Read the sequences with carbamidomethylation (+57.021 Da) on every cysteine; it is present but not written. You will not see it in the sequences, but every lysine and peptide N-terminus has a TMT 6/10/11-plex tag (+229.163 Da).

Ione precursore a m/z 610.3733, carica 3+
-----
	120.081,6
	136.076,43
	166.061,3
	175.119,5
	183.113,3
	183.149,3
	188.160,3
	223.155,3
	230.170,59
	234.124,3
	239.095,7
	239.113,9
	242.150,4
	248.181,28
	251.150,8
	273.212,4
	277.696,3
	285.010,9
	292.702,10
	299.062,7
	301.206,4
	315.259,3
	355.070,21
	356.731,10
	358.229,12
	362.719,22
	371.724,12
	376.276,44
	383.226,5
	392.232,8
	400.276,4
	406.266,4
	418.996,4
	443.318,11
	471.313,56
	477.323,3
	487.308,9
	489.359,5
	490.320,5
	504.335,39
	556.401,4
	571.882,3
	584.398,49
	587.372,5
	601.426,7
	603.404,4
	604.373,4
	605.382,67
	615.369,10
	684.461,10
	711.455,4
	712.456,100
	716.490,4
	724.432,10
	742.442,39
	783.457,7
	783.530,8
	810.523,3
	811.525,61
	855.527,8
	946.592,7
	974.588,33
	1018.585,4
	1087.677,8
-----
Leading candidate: AGLLQVYIHTQK, 99%
PTMs: only the fixed ones; Bonds covered: 11 of 11; From protein: Ribosomal RNA small subunit methyltransferase NEP1 (EMG1, Q92979); Position in protein: 103-114; Neutral mass: 1828.098 Da
Matched peaks: {"y1": 376.276, "y2": 504.335, "y3": 605.382, "y4": 742.442, "y4++": 371.724, "y5": 855.527, "y6": 1018.585, "b1": 301.206, "b2": 358.229, "b3": 471.313, "b4": 584.398, "b5": 712.456, "b6": 811.525, "b7": 974.588, "b8": 1087.677, "y2-NH3": 487.308, "y3-H2O": 587.372, "y4-H2O": 724.432, "y4-H2O++": 362.719, "a1": 273.212, "a3": 443.318, "a4": 556.401, "a5": 684.461, "a6": 783.530, "a7": 946.592, "p-H2O+++": 604.373, "int(IH-CO)": 223.155, "int(HT)": 239.113, "int(LQ)": 242.150, "int(IH)": 251.150, "immonium Y": 136.076, "cleaved tag": 230.170}

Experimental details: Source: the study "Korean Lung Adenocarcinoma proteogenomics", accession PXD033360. The sample was taken from Homo sapiens. Conditions of this sample: material: lung tissue; clinical group: never-smoker lung adenocarcinoma without EGFR or ALK alteration; extract: tryptic peptides, high-pH reversed-phase fraction, global proteome; fraction: 4. Digestion enzyme: trypsin. Recorded with HCD fragmentation (instrument: Q Exactive).